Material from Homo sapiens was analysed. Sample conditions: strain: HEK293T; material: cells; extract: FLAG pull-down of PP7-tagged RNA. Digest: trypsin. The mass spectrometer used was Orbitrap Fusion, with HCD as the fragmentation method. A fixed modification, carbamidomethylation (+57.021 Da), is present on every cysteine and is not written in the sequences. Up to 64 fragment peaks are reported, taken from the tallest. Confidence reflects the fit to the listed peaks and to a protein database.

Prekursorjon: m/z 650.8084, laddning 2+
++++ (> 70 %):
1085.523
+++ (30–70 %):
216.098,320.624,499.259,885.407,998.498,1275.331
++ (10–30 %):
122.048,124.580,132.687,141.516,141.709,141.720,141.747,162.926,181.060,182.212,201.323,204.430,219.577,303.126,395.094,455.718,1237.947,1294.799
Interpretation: SQSIEQESQEK(+8.01)
ID confidence: 0.80
Competing matches: something unlisted, 0.20
Measured neutral mass: 1299.602 Da
Peak annotations: 216.098 (b2), 303.126 (b3), 499.259 (y4), 885.407 (y7), 998.498 (y8), 1085.523 (y9)